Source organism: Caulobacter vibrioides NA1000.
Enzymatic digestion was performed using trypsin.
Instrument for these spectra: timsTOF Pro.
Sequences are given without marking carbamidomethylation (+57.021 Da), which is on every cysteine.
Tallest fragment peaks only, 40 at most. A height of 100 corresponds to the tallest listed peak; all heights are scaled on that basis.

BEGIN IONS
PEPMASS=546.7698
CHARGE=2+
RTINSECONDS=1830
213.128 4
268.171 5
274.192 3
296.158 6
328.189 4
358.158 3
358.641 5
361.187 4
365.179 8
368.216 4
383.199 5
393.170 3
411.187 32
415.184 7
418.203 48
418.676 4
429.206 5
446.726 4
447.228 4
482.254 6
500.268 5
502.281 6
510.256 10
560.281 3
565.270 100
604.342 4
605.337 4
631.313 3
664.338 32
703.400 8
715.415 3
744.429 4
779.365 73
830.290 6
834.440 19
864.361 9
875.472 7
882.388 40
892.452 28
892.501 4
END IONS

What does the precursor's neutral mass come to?
The expression (m/z − 1.00728) × 2 evaluates to 1091.525 Da.

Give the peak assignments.
296.158 = b3-H2O, 361.187 = y3, 411.187 = b4-H2O, 418.203 = y4, 429.206 = b4, 446.726 = y8++, 447.228 = y8++ iso1, 482.254 = y9++, 510.256 = b5-H2O, 565.270 = y5, 664.338 = y6, 779.365 = y7, 892.452 = y8

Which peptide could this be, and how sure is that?
EAIDVFGEGR
Confidence in the match: firm
Also possible: n/a

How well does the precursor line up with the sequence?
Computed m/z 546.7696, giving +0.3 ppm error.

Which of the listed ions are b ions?
b4.

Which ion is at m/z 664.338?
That's y6 at m/z 664.338, in other words the last 6 residues (VFGEGR), charge 1+.

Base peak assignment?
m/z 565.270 is identified as y5, representing the last 5 residues (FGEGR), charge 1+.